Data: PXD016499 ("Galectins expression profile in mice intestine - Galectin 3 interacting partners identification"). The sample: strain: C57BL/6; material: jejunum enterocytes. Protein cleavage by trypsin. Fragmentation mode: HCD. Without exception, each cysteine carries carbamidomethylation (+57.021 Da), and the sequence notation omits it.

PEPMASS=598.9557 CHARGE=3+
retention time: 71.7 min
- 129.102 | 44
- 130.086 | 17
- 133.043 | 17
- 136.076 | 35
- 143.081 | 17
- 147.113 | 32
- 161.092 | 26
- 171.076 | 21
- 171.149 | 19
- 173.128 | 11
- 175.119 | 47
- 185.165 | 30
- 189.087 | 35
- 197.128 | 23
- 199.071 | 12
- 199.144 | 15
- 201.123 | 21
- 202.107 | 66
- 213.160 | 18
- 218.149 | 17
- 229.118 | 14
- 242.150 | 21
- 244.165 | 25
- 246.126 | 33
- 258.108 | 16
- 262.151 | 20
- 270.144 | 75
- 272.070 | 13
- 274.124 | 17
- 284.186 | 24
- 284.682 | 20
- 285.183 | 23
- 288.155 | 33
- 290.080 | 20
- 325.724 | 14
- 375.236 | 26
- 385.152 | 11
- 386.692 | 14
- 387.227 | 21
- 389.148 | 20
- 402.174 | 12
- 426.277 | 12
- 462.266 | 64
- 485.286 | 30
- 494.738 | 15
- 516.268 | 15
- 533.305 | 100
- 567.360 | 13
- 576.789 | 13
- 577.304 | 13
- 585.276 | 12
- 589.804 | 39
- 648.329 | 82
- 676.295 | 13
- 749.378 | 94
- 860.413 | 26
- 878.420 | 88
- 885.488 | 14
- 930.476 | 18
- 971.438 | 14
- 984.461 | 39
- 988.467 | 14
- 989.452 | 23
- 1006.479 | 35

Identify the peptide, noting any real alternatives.
STVVECLQETDASLSR (secure)

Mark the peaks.
imm C(cam)	133.043
a2	161.092
b2-H2O	171.076
int. VV-CO	171.149
int. TV-CO	173.128
y1	175.119
b2	189.087
int. VV	199.144
int. TV	201.123
int. VE	229.118
int. LQ	242.150
int. CL-CO	246.126
int. QE	258.108
y2	262.151
b3-H2O	270.144
int. EC-H2O	272.070
int. CL	274.124
b3	288.155
int. EC	290.080
y3	375.236
b4	387.227
int. VEC	389.148
y4	462.266
y9-H2O++	494.738
b5	516.268
y5	533.305
y6	648.329
b6	676.295
y7	749.378
y8-H2O	860.413
y8	878.420
y9-H2O	988.467
y9-NH3	989.452
y9	1006.479

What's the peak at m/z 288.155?
Assignment for m/z 288.155: b3, i.e. the first 3 residues (STV), charge 1+.